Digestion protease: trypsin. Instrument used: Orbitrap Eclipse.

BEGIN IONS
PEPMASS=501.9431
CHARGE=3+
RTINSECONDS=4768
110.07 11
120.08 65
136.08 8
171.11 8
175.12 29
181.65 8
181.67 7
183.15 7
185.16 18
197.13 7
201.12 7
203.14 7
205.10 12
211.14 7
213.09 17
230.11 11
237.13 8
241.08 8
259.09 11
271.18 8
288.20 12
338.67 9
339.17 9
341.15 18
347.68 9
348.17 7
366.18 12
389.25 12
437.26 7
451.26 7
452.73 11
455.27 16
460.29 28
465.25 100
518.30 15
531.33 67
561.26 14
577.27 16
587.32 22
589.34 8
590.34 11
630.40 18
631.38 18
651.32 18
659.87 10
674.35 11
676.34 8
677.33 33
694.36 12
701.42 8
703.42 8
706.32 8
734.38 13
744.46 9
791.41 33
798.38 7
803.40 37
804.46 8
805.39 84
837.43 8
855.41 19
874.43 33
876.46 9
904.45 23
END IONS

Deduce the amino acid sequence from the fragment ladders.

Precursor m/z = 501.9431, charge = 3+, neutral mass = 1502.807 Da.

Here is the y series, read from the C-terminus and starting from water plus a proton (19.018):
y1 175.12: +156.10 = R
y2 288.20: +113.08 = L/I
y3 389.25: +101.05 = T
y4 460.29: +71.04 = A
y5 531.33: +71.04 = A
y6 630.40: +99.07 = V
Step from the final y ion to the whole peptide (MH+): 873.41 = a gap (residues unknown)

b series | from N-terminus | start H+ (1.007):
b? 561.26: +560.25 = a gap (residues unknown)
b? 674.35: +113.09 = L/I
b? 803.40: +129.05 = E
b? 874.43: +71.03 = A

The steps fix {560.25}LEAVAATLR, where a mass stands for residues that they leave open. Read L as L or I.

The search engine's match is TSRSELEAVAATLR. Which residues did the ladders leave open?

TSRSE accounts for the 560.25 gap (calc. 560.255).
The peptide's calculated mass is 1502.805 Da.

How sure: 99%
Peaks accounted for:
y1: 175.12
y2-NH3: 271.18
y2: 288.20
y3: 389.25
y4: 460.29
y5: 531.33
b5: 561.26
y6: 630.40
b6: 674.35
b7: 803.40
b8: 874.43